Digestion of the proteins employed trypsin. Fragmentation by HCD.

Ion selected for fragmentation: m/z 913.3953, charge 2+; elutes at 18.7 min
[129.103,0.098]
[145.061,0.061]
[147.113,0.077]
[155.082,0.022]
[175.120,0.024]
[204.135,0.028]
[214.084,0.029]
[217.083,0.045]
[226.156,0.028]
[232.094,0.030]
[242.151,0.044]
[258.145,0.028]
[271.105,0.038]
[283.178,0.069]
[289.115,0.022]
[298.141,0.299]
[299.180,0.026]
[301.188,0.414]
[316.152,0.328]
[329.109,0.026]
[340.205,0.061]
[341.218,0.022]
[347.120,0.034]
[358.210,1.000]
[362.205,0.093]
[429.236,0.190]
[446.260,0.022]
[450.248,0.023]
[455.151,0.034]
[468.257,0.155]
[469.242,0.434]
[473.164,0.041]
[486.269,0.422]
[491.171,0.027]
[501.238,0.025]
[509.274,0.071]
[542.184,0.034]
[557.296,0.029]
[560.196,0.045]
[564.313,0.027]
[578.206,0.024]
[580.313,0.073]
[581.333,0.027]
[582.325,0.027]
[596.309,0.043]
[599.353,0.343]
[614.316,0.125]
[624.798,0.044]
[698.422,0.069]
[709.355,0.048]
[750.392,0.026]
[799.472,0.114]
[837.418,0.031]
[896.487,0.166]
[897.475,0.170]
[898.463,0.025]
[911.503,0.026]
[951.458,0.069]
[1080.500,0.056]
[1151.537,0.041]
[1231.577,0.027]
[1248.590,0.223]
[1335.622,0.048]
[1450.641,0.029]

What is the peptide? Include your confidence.
SGSGSDSPAENQEAFSQK
Chance of being right: 99%

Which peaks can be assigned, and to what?
y_1-H2O (129.103), b_2 (145.061), y_1 (147.113), b_3-H2O (214.084), b_3 (232.094), y_2-NH3 (258.145), b_4-H2O (271.105), b_4 (289.115), y_3 (362.205), b_6-H2O (473.164), b_6 (491.171), y_4 (509.274), b_7-H2O (560.196), b_7 (578.206), y_5 (580.313), y_11(2+) (624.798), y_6 (709.355), y_7 (837.418), y_8 (951.458), y_9 (1080.500), y_10 (1151.537), y_11 (1248.590), y_12 (1335.622), y_13 (1450.641)